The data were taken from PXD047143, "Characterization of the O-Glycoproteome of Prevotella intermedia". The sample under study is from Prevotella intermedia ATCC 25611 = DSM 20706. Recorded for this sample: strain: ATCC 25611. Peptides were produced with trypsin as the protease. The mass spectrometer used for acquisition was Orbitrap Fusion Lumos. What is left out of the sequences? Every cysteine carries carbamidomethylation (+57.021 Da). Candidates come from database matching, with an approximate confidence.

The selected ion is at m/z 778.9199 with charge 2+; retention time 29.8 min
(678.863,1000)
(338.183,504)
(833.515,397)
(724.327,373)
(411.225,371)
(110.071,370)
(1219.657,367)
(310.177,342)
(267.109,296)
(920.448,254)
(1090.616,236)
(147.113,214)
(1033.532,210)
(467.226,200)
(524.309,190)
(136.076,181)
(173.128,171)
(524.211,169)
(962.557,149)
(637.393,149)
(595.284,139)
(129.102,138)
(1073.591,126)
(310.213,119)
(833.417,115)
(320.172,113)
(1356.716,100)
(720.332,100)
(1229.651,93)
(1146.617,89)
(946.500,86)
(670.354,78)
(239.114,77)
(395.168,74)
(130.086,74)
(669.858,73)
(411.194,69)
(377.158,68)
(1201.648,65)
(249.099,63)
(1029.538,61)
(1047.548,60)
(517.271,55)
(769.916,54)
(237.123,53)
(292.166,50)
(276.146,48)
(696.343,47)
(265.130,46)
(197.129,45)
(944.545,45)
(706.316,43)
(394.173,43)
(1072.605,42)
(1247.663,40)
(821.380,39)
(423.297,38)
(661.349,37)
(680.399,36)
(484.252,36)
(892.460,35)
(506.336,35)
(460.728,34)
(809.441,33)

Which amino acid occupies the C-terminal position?
K, lysine.

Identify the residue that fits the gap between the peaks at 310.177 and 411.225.
The distance between the peaks is 101.048, which fits the residue mass of threonine (T), 101.048.

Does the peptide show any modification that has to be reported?
None to report.

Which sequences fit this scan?
TVHEQEPVLLTYK
Conf.: confident, 99%

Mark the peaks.
110.071 H immonium, 129.102 y1-H2O, 130.086 y1-NH3, 136.076 Y immonium, 147.113 y1, 173.128 a2, 197.129 internal PV, 239.114 internal HE-CO, 249.099 internal HE-H2O, 267.109 internal HE, 292.166 y2-H2O, 310.177 y2, 310.213 internal PVL, 320.172 b3-H2O, 338.183 b3, 377.158 internal HEQ-H2O, 395.168 internal HEQ, 411.194 b7++, 411.225 y3, 423.297 internal PVLL, 460.728 b8++, 467.226 b4, 517.271 b9++, 524.211 internal HEQE, 524.309 y4, 595.284 b5, 637.393 y5, 669.858 y11-H2O++, 670.354 y11-NH3++, 678.863 y11++, 706.316 b6-H2O, 724.327 b6, 769.916 precursor-H2O++, 821.380 b7, 833.515 y7, 920.448 b8, 944.545 y8-H2O, 962.557 y8, 1033.532 b9, 1072.605 y9-H2O, 1073.591 y9-NH3, 1090.616 y9, 1146.617 b10, 1201.648 y10-H2O, 1219.657 y10, 1229.651 b11-H2O, 1247.663 b11, 1356.716 y11

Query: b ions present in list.
b3, b4, b5, b6, b7, b8, b9, b10 and b11.

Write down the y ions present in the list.
y1, y2, y3, y4, y5, y7, y8, y9, y10 and y11.

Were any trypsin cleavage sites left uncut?
No.

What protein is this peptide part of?
Aerotolerance regulator BatD (CTM59_10250, A0A2M8TKN8), residues 168 to 180; the same sequence is also encoded elsewhere (other genes: 13).